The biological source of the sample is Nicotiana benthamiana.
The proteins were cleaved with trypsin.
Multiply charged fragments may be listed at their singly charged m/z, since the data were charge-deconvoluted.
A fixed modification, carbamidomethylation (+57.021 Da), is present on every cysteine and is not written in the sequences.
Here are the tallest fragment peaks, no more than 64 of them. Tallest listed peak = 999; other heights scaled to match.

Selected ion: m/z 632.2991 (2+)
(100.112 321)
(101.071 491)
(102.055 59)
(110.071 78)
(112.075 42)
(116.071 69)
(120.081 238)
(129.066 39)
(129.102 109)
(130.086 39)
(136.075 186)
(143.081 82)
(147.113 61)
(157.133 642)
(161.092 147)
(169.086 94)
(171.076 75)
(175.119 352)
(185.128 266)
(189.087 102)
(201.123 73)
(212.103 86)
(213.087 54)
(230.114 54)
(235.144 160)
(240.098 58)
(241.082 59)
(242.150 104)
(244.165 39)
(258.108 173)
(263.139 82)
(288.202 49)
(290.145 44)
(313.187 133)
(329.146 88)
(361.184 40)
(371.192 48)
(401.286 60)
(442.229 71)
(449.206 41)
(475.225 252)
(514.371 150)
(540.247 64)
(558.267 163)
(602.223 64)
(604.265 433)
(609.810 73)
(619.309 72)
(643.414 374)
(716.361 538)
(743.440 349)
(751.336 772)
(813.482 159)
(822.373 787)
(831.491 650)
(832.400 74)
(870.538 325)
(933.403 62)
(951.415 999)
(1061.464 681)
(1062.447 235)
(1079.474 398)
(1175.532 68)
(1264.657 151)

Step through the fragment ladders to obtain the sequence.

With a charge of 2+, the precursor at m/z 632.2991 amounts to 1262.584 Da as a neutral molecule.

y series, reading in from the C-terminus, initial value water plus a proton (19.018):
y1 175.119: +156.101 = R
y2 290.145: +115.026 = D
y3 361.184: +71.039 = A
y4 475.225: +114.041 = N
y5 604.265: +129.040 = E
y6 751.336: +147.071 = F
y7 822.373: +71.037 = A
y8 951.415: +129.042 = E
y9 1079.474: +128.059 = Q
The gap from the last y ion to the whole peptide (MH+) is 184.12, which corresponds to perhaps A + L/I (order unknown)

In the b series, reading runs from the N-terminus and begins at a proton (1.007):
b2 185.128: +184.121 = perhaps A + L/I (order unknown)
b3 313.187: +128.059 = Q
b4 442.229: +129.042 = E

Partial sequence: {184.121}QEAFENADR.

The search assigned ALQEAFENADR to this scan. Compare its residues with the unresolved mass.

184.121: AL, 184.121 by calculation
Its calculated mass is 1262.589 Da, and the precursor gives 1262.584.

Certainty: 99%
Ions assigned: Imm-Q at 101.07, Imm-E at 102.06, Imm-F at 120.08, a2 at 157.13, y1 at 175.12, b2 at 185.13, int. QE-CO at 230.11, int. QE-H2O at 240.10, int. LQ at 242.15, int. QE at 258.11, y2 at 290.15, b3 at 313.19, int. QEA at 329.15, y3 at 361.18, int. LQE at 371.19, b4 at 442.23, y4 at 475.23, y5 at 604.27, y6 at 751.34, y7 at 822.37, y8-H2O at 933.40, y8 at 951.42, y9-H2O at 1061.46, y9-NH3 at 1062.45, y9 at 1079.47, y10-NH3 at 1175.53